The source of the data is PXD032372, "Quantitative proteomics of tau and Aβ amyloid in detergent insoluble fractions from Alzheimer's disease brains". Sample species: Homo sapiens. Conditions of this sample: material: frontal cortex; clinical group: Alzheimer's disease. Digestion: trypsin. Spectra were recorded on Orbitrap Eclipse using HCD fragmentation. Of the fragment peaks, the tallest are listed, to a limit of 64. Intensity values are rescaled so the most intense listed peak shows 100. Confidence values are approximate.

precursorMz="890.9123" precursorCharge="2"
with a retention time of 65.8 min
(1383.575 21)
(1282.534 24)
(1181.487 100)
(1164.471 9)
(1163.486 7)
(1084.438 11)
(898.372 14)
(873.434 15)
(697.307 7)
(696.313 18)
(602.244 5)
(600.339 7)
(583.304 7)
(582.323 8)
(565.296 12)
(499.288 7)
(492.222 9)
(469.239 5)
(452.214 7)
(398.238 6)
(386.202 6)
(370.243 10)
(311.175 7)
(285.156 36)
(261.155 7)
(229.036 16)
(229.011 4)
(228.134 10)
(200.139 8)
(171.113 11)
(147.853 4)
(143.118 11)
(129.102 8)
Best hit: GLNLTTPGESDGFC[+57.0215]ANK (prob. 0.99)
PTMs: carbamidomethylation on C14; Error: +0.2 ppm; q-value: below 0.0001
Fragment ions: 129.102 y1-H2O | 143.118 a2 | 171.113 b2 | 200.139 LN-CO internal | 228.134 LN internal | 261.155 y2 | 285.156 b3 | 370.243 a4 | 398.238 b4 | 492.222 y4 | 499.288 b5 | 582.323 b6-H2O | 583.304 b6-NH3 | 600.339 b6 | 696.313 y6 | 898.372 y8 | 1084.438 y10 | 1163.486 y11-H2O | 1164.471 y11-NH3 | 1181.487 y11 | 1282.534 y12 | 1383.575 y13